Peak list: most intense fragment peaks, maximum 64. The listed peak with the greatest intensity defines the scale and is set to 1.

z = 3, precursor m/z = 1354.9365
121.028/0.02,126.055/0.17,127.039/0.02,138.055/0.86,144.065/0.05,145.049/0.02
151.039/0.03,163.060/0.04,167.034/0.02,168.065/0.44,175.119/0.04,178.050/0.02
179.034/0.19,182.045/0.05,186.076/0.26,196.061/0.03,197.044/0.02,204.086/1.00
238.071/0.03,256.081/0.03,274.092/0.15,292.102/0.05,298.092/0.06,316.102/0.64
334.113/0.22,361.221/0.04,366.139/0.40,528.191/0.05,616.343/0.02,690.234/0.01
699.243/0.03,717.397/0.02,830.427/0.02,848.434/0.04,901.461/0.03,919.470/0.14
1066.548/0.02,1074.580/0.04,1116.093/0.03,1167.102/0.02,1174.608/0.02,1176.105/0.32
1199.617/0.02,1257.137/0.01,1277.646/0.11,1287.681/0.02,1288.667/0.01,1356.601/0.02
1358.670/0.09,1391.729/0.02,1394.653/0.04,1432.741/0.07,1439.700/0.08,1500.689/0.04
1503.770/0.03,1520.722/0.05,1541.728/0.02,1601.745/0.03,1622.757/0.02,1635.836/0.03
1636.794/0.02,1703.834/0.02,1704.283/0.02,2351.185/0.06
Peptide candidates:
1) KTLSWTMAPSALGVM[Oxidation]N[Glycan:HexNAc4Hex4Fuc1NeuAc1]VSVR selected as M+1 (prob. 0.90)
Mods: oxidation on M15 and an N-glycan of composition HexNAc4Hex4Fuc1NeuAc1 on N16
Formula: C167H277N31O80S2
Share of listed intensity explained: 57%
Bonds covered: 8 of 19
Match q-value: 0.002
Neutral mass: 4061.788 Da (M+1 peak)
Assigned peaks:
204.09  HexNAc
138.06  HexNAc fragment
168.07  HexNAc-2H2O
366.14  HexHexNAc
186.08  HexNAc-H2O
274.09  NeuAc-H2O
919.47  b8
1358.67  Y2+Fuc(2+)
144.07  HexNAc fragment
528.19  Hex2HexNAc
292.10  NeuAc
361.22  y3
848.43  b7
175.12  y1
901.46  b8-H2O
616.34  b5
1287.68  b12
717.40  b6
830.43  b7-H2O
1174.61  b11
1257.14  Y1+Fuc(2+)

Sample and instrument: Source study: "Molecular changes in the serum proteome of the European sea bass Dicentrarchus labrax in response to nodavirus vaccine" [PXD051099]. The material is from Dicentrarchus labrax. Sample details: material: blood serum. Proteins were proteolysed with trypsin. Spectra were acquired on Orbitrap Exploris 480.